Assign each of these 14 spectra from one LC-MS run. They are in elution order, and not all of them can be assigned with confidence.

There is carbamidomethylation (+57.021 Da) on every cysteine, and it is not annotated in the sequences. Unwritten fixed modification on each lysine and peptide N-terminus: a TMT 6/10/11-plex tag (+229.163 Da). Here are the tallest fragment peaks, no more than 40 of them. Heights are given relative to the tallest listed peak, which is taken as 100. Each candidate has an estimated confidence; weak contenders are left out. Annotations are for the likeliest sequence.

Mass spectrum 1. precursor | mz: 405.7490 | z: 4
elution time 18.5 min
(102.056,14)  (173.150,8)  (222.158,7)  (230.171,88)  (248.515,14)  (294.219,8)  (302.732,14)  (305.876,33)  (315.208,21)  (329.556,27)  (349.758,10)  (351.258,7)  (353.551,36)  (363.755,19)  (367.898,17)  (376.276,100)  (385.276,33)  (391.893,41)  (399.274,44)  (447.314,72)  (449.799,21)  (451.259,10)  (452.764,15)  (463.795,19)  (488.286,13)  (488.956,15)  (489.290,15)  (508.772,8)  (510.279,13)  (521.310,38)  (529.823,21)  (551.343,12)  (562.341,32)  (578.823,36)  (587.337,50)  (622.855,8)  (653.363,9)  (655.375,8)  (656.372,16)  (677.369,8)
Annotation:
376.276,y1 +K
447.314,y2 +A
562.341,y3 +D
677.369,y4 +D
294.219,b1^2+ +K
248.515,b2^3+ +R
315.208,b4^3+ +AE
529.823,b5^2+ +D
353.551,b5^3+
587.337,b6^2+ +D
391.893,b6^3+
622.855,b7^2+ +A
363.755,b2-NH3^2+
399.274,b3-NH3^2+
463.795,b4-NH3^2+
521.310,b5-NH3^2+
578.823,b6-NH3^2+
102.056,E immonium
230.171,intact tag
Plausible peptides:
* KRAEDDAK | 0.99
Molecular formula: C61[13C]12H125N16[15N]3O21
Share of listed intensity explained: 68%
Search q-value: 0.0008
Source protein: Troponin T, slow skeletal muscle (Tnnt1, O88346)
Residues the ladder does not order: A3-E4

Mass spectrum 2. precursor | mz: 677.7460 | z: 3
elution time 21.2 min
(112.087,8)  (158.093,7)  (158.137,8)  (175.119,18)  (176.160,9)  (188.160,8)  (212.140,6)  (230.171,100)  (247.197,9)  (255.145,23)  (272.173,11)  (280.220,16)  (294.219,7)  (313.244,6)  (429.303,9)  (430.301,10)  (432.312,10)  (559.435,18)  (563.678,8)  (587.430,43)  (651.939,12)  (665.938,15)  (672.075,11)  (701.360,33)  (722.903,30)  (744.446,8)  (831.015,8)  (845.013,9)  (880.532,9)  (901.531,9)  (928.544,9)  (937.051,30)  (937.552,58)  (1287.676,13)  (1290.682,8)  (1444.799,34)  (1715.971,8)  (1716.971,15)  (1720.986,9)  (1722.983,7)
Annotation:
175.119,y1 +R
272.173,y2 +P
701.360,y7
1444.799,y12
722.903,y12^2+
587.430,b1 +K
294.219,b1^2+
665.938,b6^2+
845.013,b10^2+
880.532,b11^2+ +A
158.093,y1-NH3
255.145,y2-NH3
559.435,a1
672.075,p-NH3^3+
744.446,internal PTSTK
112.087,R-NH3 immonium
230.171,intact tag
Plausible peptides:
* KPTSTKPSSSAPR | 0.90
Molecular formula: C80[13C]12H158N21[15N]3O26
Share of listed intensity explained: 58%
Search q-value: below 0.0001
Source protein: Microtubule-associated protein 4 (Map4, P27546)
Residues the ladder does not order: P2-K6, P7-S10

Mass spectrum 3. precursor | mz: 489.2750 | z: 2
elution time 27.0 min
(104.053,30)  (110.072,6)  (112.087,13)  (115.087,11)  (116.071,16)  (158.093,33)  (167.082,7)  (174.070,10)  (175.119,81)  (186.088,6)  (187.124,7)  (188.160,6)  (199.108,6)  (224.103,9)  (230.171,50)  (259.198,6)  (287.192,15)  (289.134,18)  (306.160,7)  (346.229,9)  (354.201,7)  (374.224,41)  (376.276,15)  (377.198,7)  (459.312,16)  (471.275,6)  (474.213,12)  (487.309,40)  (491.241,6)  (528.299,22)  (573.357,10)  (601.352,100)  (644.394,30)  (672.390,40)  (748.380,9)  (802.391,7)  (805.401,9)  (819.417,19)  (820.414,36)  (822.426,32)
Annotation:
175.119,y1 +R
306.160,y2 +M
377.198,y3 +A
491.241,y4 +N
287.192,b1 +G
374.224,b2 +S
487.309,b3 +I
601.352,b4 +N
672.390,b5 +A
158.093,y1-NH3
289.134,y2-NH3
474.213,y4-NH3
259.198,a1
346.229,a2
459.312,a3
573.357,a4
644.394,a5
186.088,internal NA
104.053,M immonium
112.087,R-NH3 immonium
230.171,intact tag
Plausible peptides:
* GSINAMR | 0.99
Molecular formula: C37[13C]4H73N12[15N]O12S
Share of listed intensity explained: 70%
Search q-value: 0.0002
Source protein: Glutathione S-transferase kappa 1 (Gstk1, Q9DCM2)
Residues the ladder does not order: none

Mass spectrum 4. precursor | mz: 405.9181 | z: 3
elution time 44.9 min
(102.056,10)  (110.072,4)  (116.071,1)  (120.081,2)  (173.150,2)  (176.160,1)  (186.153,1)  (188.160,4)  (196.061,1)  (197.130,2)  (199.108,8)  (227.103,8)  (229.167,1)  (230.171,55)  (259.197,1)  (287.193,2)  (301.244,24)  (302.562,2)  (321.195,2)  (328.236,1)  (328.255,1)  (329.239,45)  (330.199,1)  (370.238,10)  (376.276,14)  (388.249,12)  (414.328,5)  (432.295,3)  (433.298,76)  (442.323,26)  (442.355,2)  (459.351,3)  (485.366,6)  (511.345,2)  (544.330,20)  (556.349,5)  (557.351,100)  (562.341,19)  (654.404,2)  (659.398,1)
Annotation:
376.276,y1 +K
433.298,y2 +G
562.341,y3 +E
659.398,y4 +P
330.199,y4^2+
329.239,b1 +V
442.323,b2 +L
557.351,b3 +D
654.404,b4 +P
544.330,y3-H2O
321.195,y4-H2O^2+
301.244,a1
414.328,a2
199.108,internal PE-CO
227.103,internal PE
102.056,E immonium
230.171,intact tag
Plausible peptides:
* VLDPEGK | 0.99
Molecular formula: C49[13C]8H96N10[15N]2O16
Share of listed intensity explained: 85%
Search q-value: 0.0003
Residues the ladder does not order: none

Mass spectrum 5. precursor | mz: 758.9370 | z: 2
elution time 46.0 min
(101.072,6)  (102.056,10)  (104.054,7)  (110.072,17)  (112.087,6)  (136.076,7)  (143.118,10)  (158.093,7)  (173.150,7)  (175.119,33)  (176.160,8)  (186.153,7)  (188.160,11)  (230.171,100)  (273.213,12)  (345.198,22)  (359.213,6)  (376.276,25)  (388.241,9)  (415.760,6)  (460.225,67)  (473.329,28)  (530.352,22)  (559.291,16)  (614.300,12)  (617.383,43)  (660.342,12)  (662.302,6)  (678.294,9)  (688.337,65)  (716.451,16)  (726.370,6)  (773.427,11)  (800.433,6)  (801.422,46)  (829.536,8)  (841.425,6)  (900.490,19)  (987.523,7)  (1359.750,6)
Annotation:
376.276,y1 +K
473.329,y2 +P
530.352,y3 +G
617.383,y4 +S
716.451,y5 +V
829.536,y6 +L
345.198,b1 +D
460.225,b2 +D
559.291,b3 +V
688.337,b4 +E
801.422,b5 +L
900.490,b6 +V
987.523,b7 +S
660.342,a4
773.427,a5
102.056,E immonium
230.171,intact tag
Plausible peptides:
* DDVELVSGPK | 0.99
Molecular formula: C61[13C]8H115N13[15N]2O22
Share of listed intensity explained: 71%
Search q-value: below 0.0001
Source protein: Titin (Ttn, A2ASS6)
Residues the ladder does not order: none

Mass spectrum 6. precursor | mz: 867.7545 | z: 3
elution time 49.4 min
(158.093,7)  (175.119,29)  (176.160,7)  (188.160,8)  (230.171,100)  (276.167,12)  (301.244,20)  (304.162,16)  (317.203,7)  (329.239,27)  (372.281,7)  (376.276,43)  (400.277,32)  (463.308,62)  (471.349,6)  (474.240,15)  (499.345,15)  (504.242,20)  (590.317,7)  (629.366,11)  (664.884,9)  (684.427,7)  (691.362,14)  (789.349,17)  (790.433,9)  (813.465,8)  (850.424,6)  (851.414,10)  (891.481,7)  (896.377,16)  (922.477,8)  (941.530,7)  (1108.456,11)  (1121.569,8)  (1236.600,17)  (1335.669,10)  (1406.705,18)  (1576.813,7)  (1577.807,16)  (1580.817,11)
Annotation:
175.119,y1 +R
304.162,y2 +E
504.242,y4 +AE
896.377,y7 +NYD
1108.456,y9 +PD
474.240,b2 +ED
789.349,b5 +AED
158.093,y1-NH3
230.171,intact tag
Plausible peptides:
* EDAEDKVTFPDNYDAEER | 0.90
Molecular formula: C106[13C]8H171N25[15N]2O42
Share of listed intensity explained: 35%
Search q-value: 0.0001
Source protein: Inactive ADP-ribosyltransferase ARH2 (Adprhl1, Q8BGK2)
Residues the ladder does not order: E1-D2, A3-D5, K6-F9, P10-D11, N12-D14, A15-E16
Probably co-isolated: VAVGQEQAFSVNTR [z=2] - y2 276.167, b2 400.277, b3 499.345, b5 684.427, b6 813.465, y8 922.477, b7 941.530, y11 1236.600, y12 1335.669, y13 1406.705

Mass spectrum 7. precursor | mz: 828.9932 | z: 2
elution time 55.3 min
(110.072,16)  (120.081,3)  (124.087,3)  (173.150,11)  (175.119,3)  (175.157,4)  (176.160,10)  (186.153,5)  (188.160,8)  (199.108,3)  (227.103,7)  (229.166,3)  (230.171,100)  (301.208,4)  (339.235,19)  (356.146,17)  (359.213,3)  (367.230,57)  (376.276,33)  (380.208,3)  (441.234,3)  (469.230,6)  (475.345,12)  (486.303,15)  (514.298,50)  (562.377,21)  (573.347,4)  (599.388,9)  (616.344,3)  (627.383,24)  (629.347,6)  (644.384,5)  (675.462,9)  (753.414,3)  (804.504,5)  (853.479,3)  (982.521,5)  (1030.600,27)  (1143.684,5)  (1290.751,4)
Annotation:
376.276,y1 +K
475.345,y2 +V
562.377,y3 +S
675.462,y4 +I
804.504,y5 +E
1030.600,y7 +PE
1143.684,y8 +L
1290.751,y9 +F
367.230,b1 +H
514.298,b2 +F
627.383,b3 +L
853.479,b5 +PE
982.521,b6 +E
339.235,a1
486.303,a2
599.388,a3
199.108,internal PE-CO
227.103,internal PE
356.146,internal PEE
469.230,internal LPEE
110.072,H immonium
120.081,F immonium
230.171,intact tag
Plausible peptides:
* HFLPEEISVK | 0.99
Molecular formula: C72[13C]8H127N15[15N]2O20
Share of listed intensity explained: 85%
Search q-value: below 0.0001
Source protein: Heat shock protein beta-6 (Hspb6, Q5EBG6)
Residues the ladder does not order: P4-E5

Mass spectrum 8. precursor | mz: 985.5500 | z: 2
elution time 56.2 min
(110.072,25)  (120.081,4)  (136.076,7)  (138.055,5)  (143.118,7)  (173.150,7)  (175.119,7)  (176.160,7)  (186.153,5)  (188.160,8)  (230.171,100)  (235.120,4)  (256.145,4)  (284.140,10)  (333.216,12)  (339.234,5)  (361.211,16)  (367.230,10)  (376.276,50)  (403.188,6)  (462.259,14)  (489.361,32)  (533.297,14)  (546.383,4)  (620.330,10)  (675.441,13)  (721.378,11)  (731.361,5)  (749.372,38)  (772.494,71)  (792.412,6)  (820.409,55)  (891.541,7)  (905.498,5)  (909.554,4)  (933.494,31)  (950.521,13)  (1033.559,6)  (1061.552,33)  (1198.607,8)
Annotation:
376.276,y1 +K
489.361,y2 +L
675.441,y3 +W
772.494,y4 +P
909.554,y5 +H
361.211,b1 +M
462.259,b2 +T
533.297,b3 +A
620.330,b4 +S
749.372,b5 +E
820.409,b6 +A
933.494,b7 +L
1061.552,b8 +Q
1198.607,b9 +H
731.361,b5-H2O
333.216,a1
721.378,a5
792.412,a6
905.498,a7
1033.559,a8
235.120,internal HP
256.145,internal PW-CO
284.140,internal PW
110.072,H immonium
230.171,intact tag
Plausible peptides:
* MTASEALQHPWLK | 0.99
Molecular formula: C84[13C]8H146N20[15N]2O23S
Share of listed intensity explained: 85%
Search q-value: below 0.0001
Source protein: Titin (Ttn, A2ASS6)
Residues the ladder does not order: none

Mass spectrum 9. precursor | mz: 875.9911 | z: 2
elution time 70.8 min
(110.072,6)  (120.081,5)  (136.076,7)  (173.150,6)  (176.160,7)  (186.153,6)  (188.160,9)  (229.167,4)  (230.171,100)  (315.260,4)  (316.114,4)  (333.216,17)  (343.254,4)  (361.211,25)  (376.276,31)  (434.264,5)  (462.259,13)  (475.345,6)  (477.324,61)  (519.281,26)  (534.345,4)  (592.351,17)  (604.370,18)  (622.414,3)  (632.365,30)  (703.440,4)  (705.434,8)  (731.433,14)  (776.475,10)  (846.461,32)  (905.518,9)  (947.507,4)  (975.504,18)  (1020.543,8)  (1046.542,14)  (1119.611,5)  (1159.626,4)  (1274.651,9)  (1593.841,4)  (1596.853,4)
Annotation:
376.276,y1 +K
477.324,y2 +T
592.351,y3 +D
705.434,y4 +I
776.475,y5 +A
905.518,y6 +E
1020.543,y7 +D
1119.611,y8 +V
361.211,b1 +M
462.259,b2 +T
519.281,b3 +G
632.365,b4 +L
731.433,b5 +V
846.461,b6 +D
975.504,b7 +E
1046.542,b8 +A
1159.626,b9 +I
1274.651,b10 +D
333.216,a1
434.264,a2
604.370,a4
703.440,a5
947.507,a7
316.114,internal DEA
230.171,intact tag
Plausible peptides:
* MTGLVDEAIDTK | 0.99
Molecular formula: C70[13C]8H133N15[15N]2O25S
Share of listed intensity explained: 86%
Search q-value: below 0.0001
Source protein: Vinculin (Vcl, Q64727)
Residues the ladder does not order: none

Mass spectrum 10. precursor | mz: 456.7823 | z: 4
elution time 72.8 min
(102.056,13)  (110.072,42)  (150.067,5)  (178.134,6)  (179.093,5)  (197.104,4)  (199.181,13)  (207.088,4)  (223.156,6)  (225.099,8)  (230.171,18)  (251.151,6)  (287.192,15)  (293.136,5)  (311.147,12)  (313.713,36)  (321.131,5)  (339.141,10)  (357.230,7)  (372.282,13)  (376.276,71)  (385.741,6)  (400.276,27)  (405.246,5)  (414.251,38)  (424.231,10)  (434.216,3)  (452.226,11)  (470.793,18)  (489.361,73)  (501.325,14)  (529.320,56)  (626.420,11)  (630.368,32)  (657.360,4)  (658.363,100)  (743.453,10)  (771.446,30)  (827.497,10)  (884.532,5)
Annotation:
376.276,y1 +K
489.361,y2 +L
626.420,y3 +H
313.713,y3^2+
357.230,y4^2+ +S
385.741,y5^2+ +G
827.497,y6 +G
414.251,y6^2+
470.793,y7^2+ +I
287.192,b1 +G
400.276,b2 +L
529.320,b3 +E
658.363,b4 +E
771.446,b5 +L
884.532,b6 +L
405.246,y6-H2O^2+
372.282,a2
501.325,a3
630.368,a4
743.453,a5
197.104,internal SH-CO
207.088,internal SH-H2O
223.156,internal HL-CO
225.099,internal SH
251.151,internal HL
339.141,internal GGSH
102.056,E immonium
110.072,H immonium
230.171,intact tag
Plausible peptides:
* GLEELLIGGSHLK | 0.99
Molecular formula: C77[13C]8H144N18[15N]2O23
Share of listed intensity explained: 90%
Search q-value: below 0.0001
Source protein: Collagen alpha-1(VI) chain (Col6a1, Q04857)
Residues the ladder does not order: none

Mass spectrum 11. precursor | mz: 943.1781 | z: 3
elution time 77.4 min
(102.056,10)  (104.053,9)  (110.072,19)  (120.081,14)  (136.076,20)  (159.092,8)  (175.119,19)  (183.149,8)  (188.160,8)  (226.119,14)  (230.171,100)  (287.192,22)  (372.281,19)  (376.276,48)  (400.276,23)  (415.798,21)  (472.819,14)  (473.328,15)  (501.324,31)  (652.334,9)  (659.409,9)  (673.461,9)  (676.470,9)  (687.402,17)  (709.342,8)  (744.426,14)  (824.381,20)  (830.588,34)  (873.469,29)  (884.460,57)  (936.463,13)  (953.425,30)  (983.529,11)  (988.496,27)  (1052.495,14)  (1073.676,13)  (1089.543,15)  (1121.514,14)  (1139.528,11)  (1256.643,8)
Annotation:
376.276,y1 +K
830.588,y3 +PK
415.798,y3^2+
472.819,y4^2+ +N
1073.676,y5 +E
287.192,b1 +G
400.276,b2 +I
501.324,b3 +T
687.402,b4 +W
744.426,b5 +G
873.469,b6 +E
988.496,b7 +D
1089.543,b8 +T
372.281,a2
473.328,a3
659.409,a4
102.056,E immonium
104.053,M immonium
136.076,Y immonium
159.092,W immonium
230.171,intact tag
Plausible peptides:
* GITWGEDTLM[Oxidation]EYLENPKK | 0.99
Molecular formula: C119[13C]12H206N25[15N]3O38S
Share of listed intensity explained: 62%
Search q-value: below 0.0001
Source protein: Cytochrome c, somatic (Cycs, P62897)
Residues the ladder does not order: L9-L13, P16-K17

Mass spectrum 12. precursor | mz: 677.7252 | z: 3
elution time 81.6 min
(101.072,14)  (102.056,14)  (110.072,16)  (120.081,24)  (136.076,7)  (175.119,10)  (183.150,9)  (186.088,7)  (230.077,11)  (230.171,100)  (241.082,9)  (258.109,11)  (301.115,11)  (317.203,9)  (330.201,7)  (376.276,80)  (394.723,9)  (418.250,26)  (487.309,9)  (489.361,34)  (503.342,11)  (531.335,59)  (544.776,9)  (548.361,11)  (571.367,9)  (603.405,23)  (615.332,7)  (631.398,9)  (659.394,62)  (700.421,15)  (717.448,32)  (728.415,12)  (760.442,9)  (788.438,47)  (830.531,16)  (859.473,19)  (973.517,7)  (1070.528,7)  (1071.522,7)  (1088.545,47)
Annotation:
376.276,y1 +K
489.361,y2 +L
603.405,y3 +N
717.448,y4 +N
830.531,y5 +L
317.203,b1 +S
418.250,b2 +T
531.335,b3 +L
659.394,b4 +Q
788.438,b5 +E
859.473,b6 +A
973.517,b7 +N
1088.545,b8 +D
700.421,y4-NH3
1070.528,b8-H2O
1071.522,b8-NH3
503.342,a3
631.398,a4
760.442,a5
186.088,internal AN
230.077,internal ND
258.109,internal QE
301.115,internal AND
101.072,Q immonium
102.056,E immonium
230.171,intact tag
Plausible peptides:
* STLQEANDILNNLK | 0.99
Molecular formula: C82[13C]8H153N21[15N]2O29
Share of listed intensity explained: 82%
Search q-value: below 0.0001
Source protein: Laminin subunit gamma-1 (Lamc1, P02468)
Residues the ladder does not order: none

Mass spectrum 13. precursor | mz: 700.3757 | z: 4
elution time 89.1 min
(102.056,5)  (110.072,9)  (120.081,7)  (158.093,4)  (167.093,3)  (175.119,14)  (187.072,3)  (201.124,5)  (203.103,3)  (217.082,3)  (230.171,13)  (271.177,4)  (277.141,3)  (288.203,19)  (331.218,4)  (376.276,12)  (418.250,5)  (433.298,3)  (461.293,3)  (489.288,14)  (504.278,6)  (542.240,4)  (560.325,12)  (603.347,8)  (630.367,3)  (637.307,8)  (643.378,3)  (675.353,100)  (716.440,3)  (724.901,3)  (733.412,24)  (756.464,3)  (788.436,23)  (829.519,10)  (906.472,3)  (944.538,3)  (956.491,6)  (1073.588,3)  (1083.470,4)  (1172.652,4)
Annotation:
175.119,y1 +R
288.203,y2 +L
504.278,y4 +SE
603.347,y5 +V
829.519,y7 +LI
944.538,y8 +D
1073.588,y9 +E
1172.652,y10 +V
733.412,y12^2+ +HR
956.491,y16^2+
331.218,b1 +T
418.250,b2 +S
489.288,b3 +A
560.325,b4 +A
675.353,b5 +D
788.436,b6 +L
158.093,y1-NH3
271.177,y2-NH3
724.901,y12-NH3^2+
461.293,a3
187.072,internal AD
201.124,internal VT
217.082,internal TD
102.056,E immonium
110.072,H immonium
230.171,intact tag
Plausible peptides:
* TSAADLVTETDHRVEDLIVSELR | 0.99
Molecular formula: C116[13C]4H201N32[15N]O43
Share of listed intensity explained: 83%
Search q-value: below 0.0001
Source protein: Inositol monophosphatase 2 (Impa2, Q91UZ5)
Residues the ladder does not order: T8-D11, H12-R13, S20-E21

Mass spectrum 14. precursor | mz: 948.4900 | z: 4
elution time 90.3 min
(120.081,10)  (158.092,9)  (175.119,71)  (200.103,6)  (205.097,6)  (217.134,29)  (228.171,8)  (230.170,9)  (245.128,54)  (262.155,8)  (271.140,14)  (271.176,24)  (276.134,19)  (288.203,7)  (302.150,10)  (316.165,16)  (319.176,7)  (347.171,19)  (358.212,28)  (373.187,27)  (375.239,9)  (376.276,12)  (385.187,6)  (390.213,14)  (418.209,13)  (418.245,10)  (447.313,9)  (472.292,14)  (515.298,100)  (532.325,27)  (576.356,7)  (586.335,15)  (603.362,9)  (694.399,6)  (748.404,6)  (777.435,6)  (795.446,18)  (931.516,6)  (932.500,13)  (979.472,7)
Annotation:
376.276,y1 +K
447.313,y2 +A
576.356,y3 +E
748.404,y5 +GD
979.472,y7 +AC
694.399,b4
795.446,b5 +T
777.435,b5-H2O
120.081,F immonium
230.170,intact tag
Plausible peptides:
* VTYTTPFQATTSSLEAVPFASVANVACGDEAK | 0.60

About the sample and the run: The sample was sourced from Mus musculus. Recorded for this sample: material: skeletal muscle. Proteins were proteolysed with trypsin. Instrument used: Q Exactive HF.